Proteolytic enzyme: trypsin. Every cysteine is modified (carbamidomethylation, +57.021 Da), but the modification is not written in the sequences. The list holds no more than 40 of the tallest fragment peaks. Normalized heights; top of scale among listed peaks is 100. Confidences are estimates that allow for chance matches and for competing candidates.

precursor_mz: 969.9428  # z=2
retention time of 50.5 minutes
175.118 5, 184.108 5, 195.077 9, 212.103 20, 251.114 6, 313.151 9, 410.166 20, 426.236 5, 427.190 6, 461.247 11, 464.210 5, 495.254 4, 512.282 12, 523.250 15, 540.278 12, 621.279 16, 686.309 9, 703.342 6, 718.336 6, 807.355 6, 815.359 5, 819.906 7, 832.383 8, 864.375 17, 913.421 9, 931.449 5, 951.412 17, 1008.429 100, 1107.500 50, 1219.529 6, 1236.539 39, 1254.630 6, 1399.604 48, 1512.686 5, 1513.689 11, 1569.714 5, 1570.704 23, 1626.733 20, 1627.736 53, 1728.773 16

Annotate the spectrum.
175.118,y1 +R
461.247,y4 +GQT
621.279,y5 +C
807.355,y6 +W
864.375,y7 +G
951.412,y8 +S
1008.429,y9 +G
1107.500,y10 +V
1236.539,y11 +E
1399.604,y12 +Y
1512.686,y13 +L
1569.714,y14 +G
1626.733,y15 +G
212.103,b2 +NP
313.151,b3 +T
427.190,b5 +GG
540.278,b6 +L
703.342,b7 +Y
832.383,b8 +E
931.449,b9 +V
1219.529,y11-NH3
195.077,b2-NH3
410.166,b5-NH3
523.250,b6-NH3
686.309,b7-NH3
815.359,b8-NH3
184.108,a2
512.282,a6
426.236,int(PTGGL)

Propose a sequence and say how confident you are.
NPTGGLYEVGSGWCGQTR, very strong, 99%

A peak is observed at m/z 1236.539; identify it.
The peak at m/z 1236.539 is the ion y11, which here means the last 11 residues (EVGSGWCGQTR), charge 1+.

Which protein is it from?
Peroxisomal hydratase-dehydrogenase-epimerase (SMACR_09269, A0A8S8ZHD1), residues 527 to 544.